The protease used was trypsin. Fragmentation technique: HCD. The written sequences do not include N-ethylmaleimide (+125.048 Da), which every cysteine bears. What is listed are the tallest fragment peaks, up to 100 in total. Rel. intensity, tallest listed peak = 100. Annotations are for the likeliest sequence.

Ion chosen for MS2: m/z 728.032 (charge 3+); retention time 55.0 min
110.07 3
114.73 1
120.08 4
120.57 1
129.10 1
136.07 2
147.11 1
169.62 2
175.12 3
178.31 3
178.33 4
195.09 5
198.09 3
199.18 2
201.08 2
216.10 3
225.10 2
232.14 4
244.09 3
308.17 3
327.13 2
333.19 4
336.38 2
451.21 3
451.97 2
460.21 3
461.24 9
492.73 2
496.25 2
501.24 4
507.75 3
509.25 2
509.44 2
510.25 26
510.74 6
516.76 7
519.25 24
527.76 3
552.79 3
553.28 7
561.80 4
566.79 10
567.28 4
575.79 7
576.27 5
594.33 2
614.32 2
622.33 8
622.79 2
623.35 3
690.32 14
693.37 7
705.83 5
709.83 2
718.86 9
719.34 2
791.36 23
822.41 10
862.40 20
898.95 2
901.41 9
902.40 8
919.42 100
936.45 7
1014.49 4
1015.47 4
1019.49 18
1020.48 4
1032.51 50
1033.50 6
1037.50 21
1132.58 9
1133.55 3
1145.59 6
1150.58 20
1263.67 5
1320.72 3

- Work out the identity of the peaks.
  919.42 [y9]; 1032.51 [y10]; 510.25 [b10-H2O 2+]; 519.25 [b10 2+]; 791.36 [y7]; 1037.50 [b10]; 1150.58 [b11]; 862.40 [y8]; 1019.49 [b10-H2O]; 690.32 [y6]; 822.41 [b8]; 566.79 [b11-H2O 2+]; 1132.58 [b11-H2O]; 901.41 [y9-H2O]; 461.24 [y4]; 622.33 [b6]; 902.40 [y9-NH3]; 693.37 [b7]; 936.45 [b9]; 516.76 [y10 2+]; 575.79 [b11 2+]; 510.74 [b10-NH3 2+]; 1145.59 [y11]; 1263.67 [b12]; 195.09 [b2]; 576.27 [y5]; 1020.48 [b10-NH3]; 232.14 [y2]; 1015.47 [y10-NH3]; 567.28 [b11-NH3 2+]; 1014.49 [y10-H2O]; 333.19 [y3]; 507.75 [y10-H2O 2+]; 308.17 [b3]; 451.21 [y9-H2O 2+]; 110.07 [H immonium]; 175.12 [y1]; 1133.55 [b11-NH3]; 198.09 [int(NT-H2O)]; 216.10 [int(NT)]; 460.21 [y9 2+]; 594.33 [a6]; 201.08 [int(AE)]; 509.25 [b5]

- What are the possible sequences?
  GHLSNLAENTLIGATNDQTGR 99%

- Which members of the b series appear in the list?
  b2, b3, b5, b6, b7, b8, b9, b10, b11 and b12.

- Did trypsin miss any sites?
  None were missed.

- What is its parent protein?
  Aconitate hydratase (Rt10032_c11g4609, A0A511KJN2, Rhodotorula toruloides), residues 901 to 921 (not unique: other genes encoding it, 2).